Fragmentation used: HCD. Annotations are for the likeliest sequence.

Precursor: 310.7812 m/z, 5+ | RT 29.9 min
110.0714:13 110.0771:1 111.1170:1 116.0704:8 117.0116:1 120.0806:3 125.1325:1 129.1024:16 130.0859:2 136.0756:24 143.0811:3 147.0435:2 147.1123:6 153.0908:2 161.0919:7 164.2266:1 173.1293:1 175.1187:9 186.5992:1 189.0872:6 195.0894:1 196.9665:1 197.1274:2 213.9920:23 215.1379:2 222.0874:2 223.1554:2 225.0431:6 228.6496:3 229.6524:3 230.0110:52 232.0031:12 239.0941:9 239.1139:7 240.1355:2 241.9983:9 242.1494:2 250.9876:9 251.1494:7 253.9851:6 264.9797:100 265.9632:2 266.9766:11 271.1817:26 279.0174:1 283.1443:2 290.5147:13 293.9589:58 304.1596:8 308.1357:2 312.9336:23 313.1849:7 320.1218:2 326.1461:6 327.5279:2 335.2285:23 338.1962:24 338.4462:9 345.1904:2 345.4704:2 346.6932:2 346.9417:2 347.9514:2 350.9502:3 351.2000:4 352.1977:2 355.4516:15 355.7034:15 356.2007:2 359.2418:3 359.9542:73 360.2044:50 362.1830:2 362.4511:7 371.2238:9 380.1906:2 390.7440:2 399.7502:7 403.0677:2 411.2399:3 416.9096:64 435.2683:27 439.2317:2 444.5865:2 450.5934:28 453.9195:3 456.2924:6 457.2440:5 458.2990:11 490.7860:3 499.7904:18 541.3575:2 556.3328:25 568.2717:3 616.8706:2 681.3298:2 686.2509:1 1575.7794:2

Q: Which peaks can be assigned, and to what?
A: 175.1187 y1, 541.3575 y4, 271.1817 y4^2, 335.2285 y5^2, 399.7502 y6^2, 435.2683 y7^2, 290.5147 y7^3, 499.7904 y8^2, 556.3328 y9^2, 371.2238 y9^3, 416.9096 y10^3, 450.5934 y11^3, 439.2317 b4, 390.7440 y6-H2O^2, 490.7860 y8-H2O^2, 173.1293 a2, 308.1357 STH-H2O internal, 326.1461 STH internal, 352.1977 THL internal, 362.1830 HLE-H2O internal, 380.1906 HLE internal, 110.0714 H immonium

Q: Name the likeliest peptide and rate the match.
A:
* LSTHLEAEKPLRR (prob. 99%)

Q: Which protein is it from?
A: bMERB domain-containing protein 1 (BMERB1, Q96MC5), residues 7 to 19.

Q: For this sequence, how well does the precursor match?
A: The theoretical m/z is 310.7820, which gives an error of -2.6 ppm.

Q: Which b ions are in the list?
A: b4.